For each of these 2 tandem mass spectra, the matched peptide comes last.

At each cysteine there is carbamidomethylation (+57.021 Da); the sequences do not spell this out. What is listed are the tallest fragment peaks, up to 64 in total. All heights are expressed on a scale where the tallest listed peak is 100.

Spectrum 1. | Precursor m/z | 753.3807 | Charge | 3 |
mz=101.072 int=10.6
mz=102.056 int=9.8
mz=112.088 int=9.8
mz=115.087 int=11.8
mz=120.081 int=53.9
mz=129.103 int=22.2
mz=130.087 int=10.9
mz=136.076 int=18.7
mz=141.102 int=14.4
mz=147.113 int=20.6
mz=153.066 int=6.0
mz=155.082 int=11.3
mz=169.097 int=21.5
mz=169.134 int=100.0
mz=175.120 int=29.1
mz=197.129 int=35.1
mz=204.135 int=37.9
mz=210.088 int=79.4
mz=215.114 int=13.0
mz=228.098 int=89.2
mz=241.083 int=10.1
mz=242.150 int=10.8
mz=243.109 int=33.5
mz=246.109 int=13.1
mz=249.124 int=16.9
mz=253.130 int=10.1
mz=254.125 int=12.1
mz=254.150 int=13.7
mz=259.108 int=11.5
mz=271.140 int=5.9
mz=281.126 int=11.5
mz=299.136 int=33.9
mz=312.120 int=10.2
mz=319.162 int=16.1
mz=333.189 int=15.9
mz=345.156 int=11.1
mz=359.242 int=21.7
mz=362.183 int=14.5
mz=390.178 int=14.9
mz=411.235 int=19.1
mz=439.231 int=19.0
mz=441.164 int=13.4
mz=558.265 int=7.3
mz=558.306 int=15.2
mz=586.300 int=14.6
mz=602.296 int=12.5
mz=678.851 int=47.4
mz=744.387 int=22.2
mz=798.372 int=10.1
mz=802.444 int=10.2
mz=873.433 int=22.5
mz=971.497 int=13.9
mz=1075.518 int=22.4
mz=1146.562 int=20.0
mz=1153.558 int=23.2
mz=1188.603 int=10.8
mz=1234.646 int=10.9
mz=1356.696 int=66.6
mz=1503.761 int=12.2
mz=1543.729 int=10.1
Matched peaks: 102.06 [immonium E] | 112.09 [immonium R-NH3] | 120.08 [immonium F] | 129.10 [y1-H2O] | 130.09 [y1-NH3] | 147.11 [y1] | 204.14 [y2] | 228.10 [b3-H2O] | 243.11 [int. GGGA] | 246.11 [b3] | 254.15 [int. PVG] | 271.14 [int. VGGG] | 299.14 [b4-H2O] | 319.16 [y3] | 439.23 [int. PVGGGA] | 602.30 [y5] | 678.85 [y12++] | 873.43 [y17++] | 971.50 [y19++] | 1075.52 [y9] | 1188.60 [y10] | 1356.70 [y12] | 1503.76 [y13]
Peptide: GSTAPVGGGAFPAISTREPWDGK [confident, 99%]
Chemical formula: C100H152N28O32; Mass error: +3.3 ppm; Cleavages seen: 11 of 22; Protein match: Protein disulfide-isomerase A6 (PDIA6, A0A9L0RAL3); Organism: Equus caballus

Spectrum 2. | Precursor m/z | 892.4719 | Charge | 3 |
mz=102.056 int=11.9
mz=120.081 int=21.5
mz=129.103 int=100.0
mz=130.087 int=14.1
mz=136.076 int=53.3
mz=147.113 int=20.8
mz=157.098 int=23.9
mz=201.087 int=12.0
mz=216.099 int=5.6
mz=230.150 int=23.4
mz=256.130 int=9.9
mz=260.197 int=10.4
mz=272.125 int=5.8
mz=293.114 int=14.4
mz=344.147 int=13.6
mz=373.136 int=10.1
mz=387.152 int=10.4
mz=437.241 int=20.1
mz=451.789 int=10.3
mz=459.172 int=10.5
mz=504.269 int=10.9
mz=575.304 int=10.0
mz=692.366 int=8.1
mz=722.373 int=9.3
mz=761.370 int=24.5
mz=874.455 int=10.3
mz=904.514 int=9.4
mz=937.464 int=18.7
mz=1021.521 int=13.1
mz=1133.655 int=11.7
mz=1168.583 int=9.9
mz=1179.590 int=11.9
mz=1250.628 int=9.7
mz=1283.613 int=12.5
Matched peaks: 102.06 [immonium E] | 120.08 [immonium F] | 129.10 [y1-H2O] | 130.09 [y1-NH3] | 136.08 [immonium Y] | 147.11 [y1] | 230.15 [b2] | 256.13 [int. PGT] | 260.20 [y2] | 437.24 [int. PPLE] | 504.27 [y4] | 575.30 [y5] | 722.37 [y6] | 937.46 [y8] | 1133.66 [b11] | 1179.59 [y10] | 1250.63 [y11]
Peptide: TKPPLEPGTVLYEAELSQFAEDIK [probable, 90%]
Chemical formula: C122H191N27O40; Mass error: +7.4 ppm; Cleavages seen: 10 of 23; Protein match: Niban apoptosis regulator 1 (NIBAN1, A0A9L0THA7); Organism: Equus caballus

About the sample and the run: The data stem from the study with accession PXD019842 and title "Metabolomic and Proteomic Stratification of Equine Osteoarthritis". The origin of the sample is Equus caballus. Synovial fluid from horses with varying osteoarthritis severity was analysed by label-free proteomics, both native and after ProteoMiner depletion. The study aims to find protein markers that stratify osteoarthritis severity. The sample: material: synovial fluid; extract: ProteoMiner depleted. The proteins were cleaved with trypsin. The instrument was Q Exactive.